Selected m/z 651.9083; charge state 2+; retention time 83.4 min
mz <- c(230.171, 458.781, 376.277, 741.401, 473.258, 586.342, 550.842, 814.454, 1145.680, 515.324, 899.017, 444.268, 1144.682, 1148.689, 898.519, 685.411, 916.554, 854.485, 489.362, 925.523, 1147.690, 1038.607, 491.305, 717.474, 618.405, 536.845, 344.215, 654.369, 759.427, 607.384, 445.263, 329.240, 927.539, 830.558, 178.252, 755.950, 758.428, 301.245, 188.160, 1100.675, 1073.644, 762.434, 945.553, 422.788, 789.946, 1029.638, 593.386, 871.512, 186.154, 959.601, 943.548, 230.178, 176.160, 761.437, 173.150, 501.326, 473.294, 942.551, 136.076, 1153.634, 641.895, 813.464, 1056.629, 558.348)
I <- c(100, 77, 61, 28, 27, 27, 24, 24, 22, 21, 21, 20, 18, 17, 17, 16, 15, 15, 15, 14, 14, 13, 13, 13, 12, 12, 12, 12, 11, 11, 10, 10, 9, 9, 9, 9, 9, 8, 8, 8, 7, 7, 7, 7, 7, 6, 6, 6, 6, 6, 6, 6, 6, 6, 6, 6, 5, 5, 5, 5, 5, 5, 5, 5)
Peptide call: (+229.16)-NELVELK(+229.16), 99%
Calculated monoisotopic mass: 1301.7960 Da; Intensity explained: 37%; Bond coverage: 6 of 6; Source protein: Nucleoid-associated protein Dhaf_0051 (Dhaf_0051, B8FY15); Location: 54-60; Species: Desulfitobacterium hafniense; Measured neutral mass: 1301.802 Da; Order not shown by the fragments: none
Marked peaks: 230.171 is cleaved tag, 344.215 is b1, 376.277 is y1, 445.263 is a2, 473.258 is b2, 489.362 is y2, 558.348 is a3, 586.342 is b3, 618.405 is y3, 685.411 is b4, 717.474 is y4, 814.454 is b5, 830.558 is y5, 927.539 is b6, 959.601 is y6
Likely also present: (+229.16)-VDK(+229.16)DLALSYDK(+229.16) [z=3] - 444.268 is b2, 491.305 is y2, 654.369 is y3, 741.401 is y4, 854.485 is y5, 916.554 is b4, 925.523 is y6, 1029.638 is b5, 1038.607 is y7, 1100.675 is b6, 1153.634 is y8

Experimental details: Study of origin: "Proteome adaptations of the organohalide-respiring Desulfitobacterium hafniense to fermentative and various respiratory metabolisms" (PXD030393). Sampled organism(s): Desulfitobacterium hafniense DCB-2. The enzyme used for digestion was trypsin. Instrument used: Orbitrap Fusion Lumos. Fragmentation used: HCD.